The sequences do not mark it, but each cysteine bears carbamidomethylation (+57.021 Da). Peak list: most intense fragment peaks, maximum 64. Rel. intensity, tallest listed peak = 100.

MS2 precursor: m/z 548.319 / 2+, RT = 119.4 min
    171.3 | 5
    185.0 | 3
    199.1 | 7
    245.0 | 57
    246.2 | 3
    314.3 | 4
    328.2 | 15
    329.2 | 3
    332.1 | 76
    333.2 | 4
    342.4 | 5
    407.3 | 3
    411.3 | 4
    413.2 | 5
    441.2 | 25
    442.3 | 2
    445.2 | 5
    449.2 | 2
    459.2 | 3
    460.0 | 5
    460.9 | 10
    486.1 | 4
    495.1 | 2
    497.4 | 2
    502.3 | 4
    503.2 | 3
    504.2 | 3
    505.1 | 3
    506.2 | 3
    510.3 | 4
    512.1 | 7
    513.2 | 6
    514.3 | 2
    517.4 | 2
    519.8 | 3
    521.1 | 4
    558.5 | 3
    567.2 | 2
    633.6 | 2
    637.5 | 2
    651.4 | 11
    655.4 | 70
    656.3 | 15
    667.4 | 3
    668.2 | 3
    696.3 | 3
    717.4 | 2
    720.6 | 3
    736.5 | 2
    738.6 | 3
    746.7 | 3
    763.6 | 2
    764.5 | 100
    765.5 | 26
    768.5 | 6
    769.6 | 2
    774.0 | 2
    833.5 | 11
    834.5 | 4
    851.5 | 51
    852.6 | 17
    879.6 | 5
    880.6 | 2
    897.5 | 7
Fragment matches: {"199.1": "b2+", "245.0": "y2+", "328.2": "b3+", "332.1": "y3+", "413.2": "a4+", "441.2": "b4+", "442.3": "b4+ isotope", "445.2": "y4+", "510.3": "a5+", "651.4": "b6+", "655.4": "y6+", "656.3": "y6+ isotope", "736.5": "a7+", "764.5": "b7+", "765.5": "b7+ isotope", "768.5": "y7+", "769.6": "y7+ isotope", "833.5": "b8-H2O+", "834.5": "b8-H2O+ isotope", "851.5": "b8+", "852.6": "b8+ isotope", "879.6": "y8-H2O+", "880.6": "y8-H2O+ isotope", "897.5": "y8+"}
Top hit: VVELPLLSPE [99%]
Modifications: none | Molecular formula: C51H86N10O16 | Theoretical neutral mass: 1094.6223 Da | Share of listed intensity explained: 80% | Bonds covered: 6 of 9 | Protein match: 26S proteasome regulatory subunit 7 homolog (rpt1, O42931) | Species: Schizosaccharomyces pombe | Measured neutral mass: 1094.623 Da

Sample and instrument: The sample under study is from Schizosaccharomyces pombe OY26. Enzyme used for proteolysis: Glu-C. Fragmentation: CID; instrument: LTQ Orbitrap Elite. Fragment tolerance: 0.5 m/z.